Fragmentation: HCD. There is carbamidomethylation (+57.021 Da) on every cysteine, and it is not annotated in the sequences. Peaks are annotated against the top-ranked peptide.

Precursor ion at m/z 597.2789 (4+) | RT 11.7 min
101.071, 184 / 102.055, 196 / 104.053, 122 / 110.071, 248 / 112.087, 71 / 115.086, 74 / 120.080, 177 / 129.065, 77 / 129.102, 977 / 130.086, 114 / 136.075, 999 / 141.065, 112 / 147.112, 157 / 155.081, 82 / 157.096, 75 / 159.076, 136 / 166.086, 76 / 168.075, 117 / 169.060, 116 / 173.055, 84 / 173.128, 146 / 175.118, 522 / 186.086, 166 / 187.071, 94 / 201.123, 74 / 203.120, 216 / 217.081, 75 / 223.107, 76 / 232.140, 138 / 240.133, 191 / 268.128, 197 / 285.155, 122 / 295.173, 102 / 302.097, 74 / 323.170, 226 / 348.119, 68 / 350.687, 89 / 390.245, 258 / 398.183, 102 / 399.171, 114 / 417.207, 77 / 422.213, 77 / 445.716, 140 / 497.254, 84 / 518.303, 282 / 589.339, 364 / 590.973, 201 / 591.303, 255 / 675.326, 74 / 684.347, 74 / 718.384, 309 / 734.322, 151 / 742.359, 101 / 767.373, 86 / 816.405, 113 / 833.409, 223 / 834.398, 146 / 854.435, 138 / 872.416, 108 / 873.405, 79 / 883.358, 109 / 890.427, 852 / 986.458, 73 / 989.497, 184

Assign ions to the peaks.
101.071 -> a1 | 102.055 -> immonium E | 104.053 -> immonium M | 112.087 -> immonium R-NH3 | 129.102 -> GV-CO internal | 136.075 -> immonium Y | 157.096 -> GV internal | 168.075 -> b2-H2O | 169.060 -> b2-NH3 | 173.055 -> GD internal | 175.118 -> y1 | 186.086 -> b2 | 240.133 -> y6(3+) | 268.128 -> b3-NH3 | 285.155 -> b3 | 295.173 -> y5(2+) | 302.097 -> GDE internal | 350.687 -> y6-H2O(2+) | 390.245 -> y3 | 398.183 -> b4-H2O | 399.171 -> b4-NH3 | 417.207 -> y7(2+) | 445.716 -> y8(2+) | 497.254 -> b5-H2O | 518.303 -> y4 | 589.339 -> y5 | 718.384 -> y6 | 833.409 -> y7 | 834.398 -> y15(2+) | 872.416 -> y8-H2O | 873.405 -> y8-NH3 | 890.427 -> y8 | 989.497 -> y9

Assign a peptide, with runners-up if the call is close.
QGVMVGM[+15.9949]GQKDSYVGDEAQSKR (confidence 90%)